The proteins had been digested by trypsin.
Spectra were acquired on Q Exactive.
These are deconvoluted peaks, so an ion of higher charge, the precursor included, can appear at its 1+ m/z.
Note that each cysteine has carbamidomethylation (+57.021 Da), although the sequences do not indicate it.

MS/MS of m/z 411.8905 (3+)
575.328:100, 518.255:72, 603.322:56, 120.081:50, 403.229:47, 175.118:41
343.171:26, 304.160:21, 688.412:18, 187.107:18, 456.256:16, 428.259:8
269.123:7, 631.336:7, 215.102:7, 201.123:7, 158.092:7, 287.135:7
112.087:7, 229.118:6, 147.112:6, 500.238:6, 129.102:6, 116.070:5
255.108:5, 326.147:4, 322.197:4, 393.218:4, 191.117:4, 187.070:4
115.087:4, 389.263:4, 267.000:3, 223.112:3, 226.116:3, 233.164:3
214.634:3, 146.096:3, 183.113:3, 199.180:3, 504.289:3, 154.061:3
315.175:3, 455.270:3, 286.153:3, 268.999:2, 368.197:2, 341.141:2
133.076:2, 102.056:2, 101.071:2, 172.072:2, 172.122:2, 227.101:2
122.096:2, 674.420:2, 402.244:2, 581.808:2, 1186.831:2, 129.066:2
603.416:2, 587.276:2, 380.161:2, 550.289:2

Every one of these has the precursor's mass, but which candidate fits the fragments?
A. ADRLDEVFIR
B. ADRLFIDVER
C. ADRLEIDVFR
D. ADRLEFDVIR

ADRLFIDVER, choice B. Matching the b and y ions to the spectrum gives 5 for A, 10 for B, 5 for C and 5 for D.

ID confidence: confident, 99%
Fragment ions:
575.33: a5
518.26: y4
603.32: b5
120.08: immonium F
403.23: y3
175.12: y1
343.17: b3
304.16: y2
187.11: internal DV-CO
456.26: b4
428.26: a4
631.34: y5
215.10: internal DV
201.12: internal ID-CO
158.09: y1-NH3
287.14: y2-NH3
112.09: immonium R-NH3
229.12: internal ID
326.15: b3-NH3
187.07: b2
315.18: a3
286.15: y2-H2O
102.06: immonium E
581.81: y9^2+